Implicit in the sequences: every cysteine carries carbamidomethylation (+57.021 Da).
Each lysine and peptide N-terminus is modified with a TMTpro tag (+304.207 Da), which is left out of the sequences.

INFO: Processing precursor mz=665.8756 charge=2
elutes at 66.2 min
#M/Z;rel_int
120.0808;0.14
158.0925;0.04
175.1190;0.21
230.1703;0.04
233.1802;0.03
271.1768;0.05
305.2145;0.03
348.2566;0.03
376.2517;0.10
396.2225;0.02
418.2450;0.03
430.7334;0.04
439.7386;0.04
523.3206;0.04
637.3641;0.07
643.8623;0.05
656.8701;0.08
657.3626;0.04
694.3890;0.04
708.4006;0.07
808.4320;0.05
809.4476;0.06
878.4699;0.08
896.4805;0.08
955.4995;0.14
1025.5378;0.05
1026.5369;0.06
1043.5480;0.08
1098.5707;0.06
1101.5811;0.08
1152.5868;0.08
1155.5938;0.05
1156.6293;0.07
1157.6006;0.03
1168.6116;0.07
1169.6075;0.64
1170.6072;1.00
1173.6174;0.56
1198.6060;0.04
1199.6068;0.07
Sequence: AFNATSFLR
Confidence in the match: firm
Runners-up: n/a
Modifications: only the fixed ones
Chemical formula: C55[13C]7H96N14[15N]2O16
Theoretical neutral mass: 1329.7366 Da
Precursor mass error: +0.1 ppm
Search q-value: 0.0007
Protein match: Calcium/calmodulin-dependent protein kinase type 1B (Pnck, Q9QYK9)
Observed mass: 1329.737 Da
Order taken from the database: none
Ions assigned:
ion	m/z
y_1	175.12
y_6	694.39
y_7	808.43
y_8	955.50
b_1	376.25
b_2	523.32
b_3	637.36
b_4	708.40
b_5	809.45
b_6	896.48
b_7	1043.55
b_8	1156.63
y_1-NH3	158.09
y_2-NH3	271.18
y_3-NH3	418.25
b_6-H2O	878.47
b_7-H2O	1025.54
a_1	348.26
precursor-H2O^2+	656.87
precursor-NH3^2+	657.36
Imm-F	120.08
whole tag	305.21
b_7-H2O iso1	1026.54

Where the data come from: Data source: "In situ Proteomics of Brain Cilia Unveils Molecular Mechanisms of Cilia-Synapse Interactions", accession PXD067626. Material from Mus musculus was analysed. Proximity biotinylation with an Arl13b-TurboID knock-in mouse was used to map the proteome of primary cilia in brain and compare it with kidney cilia. Streptavidin-enriched biotinylated proteins from TurboID and control tissues were quantified by multiplexed TMTpro proteomics after high-pH fractionation. Proteolytic enzyme: trypsin. For these spectra the fragmentation method was HCD.